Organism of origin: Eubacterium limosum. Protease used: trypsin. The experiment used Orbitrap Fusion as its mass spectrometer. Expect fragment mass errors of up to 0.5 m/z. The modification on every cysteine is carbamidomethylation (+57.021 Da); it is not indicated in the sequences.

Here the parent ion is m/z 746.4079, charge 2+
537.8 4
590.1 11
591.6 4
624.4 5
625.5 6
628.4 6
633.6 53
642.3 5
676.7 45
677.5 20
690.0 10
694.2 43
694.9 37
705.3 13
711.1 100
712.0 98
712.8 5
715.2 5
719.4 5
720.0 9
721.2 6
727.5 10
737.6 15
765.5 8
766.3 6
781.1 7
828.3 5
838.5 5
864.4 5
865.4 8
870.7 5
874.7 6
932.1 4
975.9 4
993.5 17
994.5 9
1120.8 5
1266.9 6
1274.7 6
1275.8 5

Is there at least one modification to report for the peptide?
None to report.

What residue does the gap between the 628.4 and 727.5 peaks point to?
Difference 99.1, in line with valine (V) (residue mass 99.1).

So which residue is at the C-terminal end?
K (lysine).

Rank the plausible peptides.
LLSGKEVSESMLAK - 0.99

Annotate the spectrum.
y(11)^2+ (590.1), y(12)-H2O^2+ (624.4), b(6) (628.4), y(12)^2+ (633.6), y(13)^2+ (690.0), b(7) (727.5), p-H2O^2+ (737.6), y(7) (765.5), y(8) (864.4), y(9) (993.5), y(9) 13C (994.5), b(12) (1274.7), b(12) 13C (1275.8)

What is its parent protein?
Bifunctional protein FolD (folD, A0AAC9QSF5), residues 5 to 18.

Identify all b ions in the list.
b6, b7 and b12.

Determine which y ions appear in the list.
y7, y8, y9, y11, y12 and y13.

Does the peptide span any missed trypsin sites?
The chain stayed uncut after K5, which makes 1.